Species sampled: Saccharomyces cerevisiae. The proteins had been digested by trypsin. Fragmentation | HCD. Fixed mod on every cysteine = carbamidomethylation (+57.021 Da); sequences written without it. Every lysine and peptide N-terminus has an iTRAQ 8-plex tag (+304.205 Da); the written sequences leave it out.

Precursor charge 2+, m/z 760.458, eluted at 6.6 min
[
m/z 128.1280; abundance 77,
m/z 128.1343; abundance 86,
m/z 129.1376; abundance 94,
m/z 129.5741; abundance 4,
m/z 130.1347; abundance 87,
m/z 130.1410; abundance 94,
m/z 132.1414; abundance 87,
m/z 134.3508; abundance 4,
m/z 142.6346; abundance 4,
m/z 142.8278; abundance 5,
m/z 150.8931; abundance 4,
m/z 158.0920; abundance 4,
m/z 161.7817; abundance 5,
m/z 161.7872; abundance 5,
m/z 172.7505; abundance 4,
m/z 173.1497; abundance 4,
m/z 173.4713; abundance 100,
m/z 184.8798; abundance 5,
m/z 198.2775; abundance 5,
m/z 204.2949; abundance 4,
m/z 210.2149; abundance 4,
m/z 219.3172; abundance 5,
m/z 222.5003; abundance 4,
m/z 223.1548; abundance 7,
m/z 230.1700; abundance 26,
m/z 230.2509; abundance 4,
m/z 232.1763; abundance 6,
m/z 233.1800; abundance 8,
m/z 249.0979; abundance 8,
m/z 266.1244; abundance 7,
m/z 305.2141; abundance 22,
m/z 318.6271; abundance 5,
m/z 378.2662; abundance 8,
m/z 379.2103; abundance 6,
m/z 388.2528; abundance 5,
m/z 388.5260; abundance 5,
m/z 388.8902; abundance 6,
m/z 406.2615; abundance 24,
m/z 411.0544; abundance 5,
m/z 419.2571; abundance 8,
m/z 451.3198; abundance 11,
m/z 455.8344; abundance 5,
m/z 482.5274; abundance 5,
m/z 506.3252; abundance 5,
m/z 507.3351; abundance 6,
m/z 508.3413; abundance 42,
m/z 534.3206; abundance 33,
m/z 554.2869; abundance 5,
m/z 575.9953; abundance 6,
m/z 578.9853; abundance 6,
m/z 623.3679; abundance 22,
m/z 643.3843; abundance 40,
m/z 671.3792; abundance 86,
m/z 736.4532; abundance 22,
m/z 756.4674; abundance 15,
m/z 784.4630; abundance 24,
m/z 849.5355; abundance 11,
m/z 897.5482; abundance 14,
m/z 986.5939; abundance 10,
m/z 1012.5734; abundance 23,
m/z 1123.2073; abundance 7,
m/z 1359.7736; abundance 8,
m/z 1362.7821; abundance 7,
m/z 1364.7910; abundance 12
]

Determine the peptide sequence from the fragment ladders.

The precursor is at m/z 760.458, its charge is 2+, and its neutral mass is 1518.901 Da.

y series read C-terminus first; origin at water plus a proton (19.018):
y1 451.3198: +432.3020 = K(+304.21)
y2 508.3413: +57.0215 = G
y3 623.3679: +115.0266 = D
y4 736.4532: +113.0853 = L/I
y5 849.5355: +113.0823 = L/I
y6 986.5939: +137.0584 = H
Intact peptide (MH+) less the final y ion: 533.31 = a gap that may be Q + T, after taking off the terminal +304.21 (this step gives no order)

Reading from the N-terminal end, the b series starts at a proton (1.007):
b1 406.2615: +405.2542 = T with the terminal +304.21
b2 534.3206: +128.0591 = Q
b3 671.3792: +137.0586 = H
b4 784.4630: +113.0838 = L/I
b5 897.5482: +113.0852 = L/I
b6 1012.5734: +115.0252 = D
MH+ minus water minus the last b ion: 489.32 = a gap that may be G + K(+304.21) (this step gives no order)

Calculated mass 1518.898 Da; matched peptide TQHILDGK. The steps do not tell L from I, so the letters chosen there are not shown by the ladders.

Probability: 0.99
Peak assignments: 305.2141 [whole tag], 378.2662 [a1], 379.2103 [internal-QHI], 406.2615 [b1], 451.3198 [y1], 506.3252 [a2], 508.3413 [y2], 534.3206 [b2], 623.3679 [y3], 643.3843 [a3], 671.3792 [b3], 736.4532 [y4], 756.4674 [a4], 784.4630 [b4], 849.5355 [y5], 897.5482 [b5], 986.5939 [y6], 1012.5734 [b6]